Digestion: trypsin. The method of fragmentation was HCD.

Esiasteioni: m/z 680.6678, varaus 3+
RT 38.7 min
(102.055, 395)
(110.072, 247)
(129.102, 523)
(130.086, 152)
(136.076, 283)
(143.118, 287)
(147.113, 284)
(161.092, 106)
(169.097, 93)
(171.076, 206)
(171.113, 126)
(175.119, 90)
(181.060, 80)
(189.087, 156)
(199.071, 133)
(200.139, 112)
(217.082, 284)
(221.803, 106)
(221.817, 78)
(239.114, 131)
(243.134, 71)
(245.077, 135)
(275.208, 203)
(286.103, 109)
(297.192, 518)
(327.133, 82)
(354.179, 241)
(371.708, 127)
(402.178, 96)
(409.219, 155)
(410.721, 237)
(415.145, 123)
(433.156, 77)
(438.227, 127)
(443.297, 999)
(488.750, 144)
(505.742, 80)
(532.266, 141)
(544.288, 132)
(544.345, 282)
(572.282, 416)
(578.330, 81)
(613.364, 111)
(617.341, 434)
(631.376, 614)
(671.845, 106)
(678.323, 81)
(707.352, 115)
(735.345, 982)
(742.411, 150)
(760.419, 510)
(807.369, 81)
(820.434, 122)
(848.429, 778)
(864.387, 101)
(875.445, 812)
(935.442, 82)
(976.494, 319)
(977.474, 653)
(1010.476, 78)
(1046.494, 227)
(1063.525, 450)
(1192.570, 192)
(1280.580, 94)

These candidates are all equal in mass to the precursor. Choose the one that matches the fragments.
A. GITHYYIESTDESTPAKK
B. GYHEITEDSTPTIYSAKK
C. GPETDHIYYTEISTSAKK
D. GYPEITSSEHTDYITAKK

Pick A, GITHYYIESTDESTPAKK.

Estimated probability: 0.99
Fragment annotation:
ion	m/z
imm E	102.055
imm H	110.072
y1-H2O	129.102
y1-NH3	130.086
imm Y	136.076
a2	143.118
y1	147.113
int. ST-CO	161.092
int. PA	169.097
int. ST-H2O	171.076
b2	171.113
int. ST	189.087
int. ES-H2O	199.071
int. AK	200.139
int. ES	217.082
int. TH	239.114
int. IE	243.134
int. DE	245.077
y2	275.208
int. PAK	297.192
int. YY	327.133
y7-H2O 2+	371.708
int. THY	402.178
b4	409.219
int. ESTD	433.156
y8 2+	438.227
y4	443.297
y9 2+	488.750
y10 2+	532.266
a5	544.288
y5	544.345
b5	572.282
y6-H2O	613.364
y6	631.376
a6	707.352
b6	735.345
y7-H2O	742.411
y7	760.419
a7	820.434
b7	848.429
y8	875.445
y16 2+	935.442
y9	976.494
b8	977.474
b9-H2O	1046.494
y10	1063.525
y11	1192.570
b11	1280.580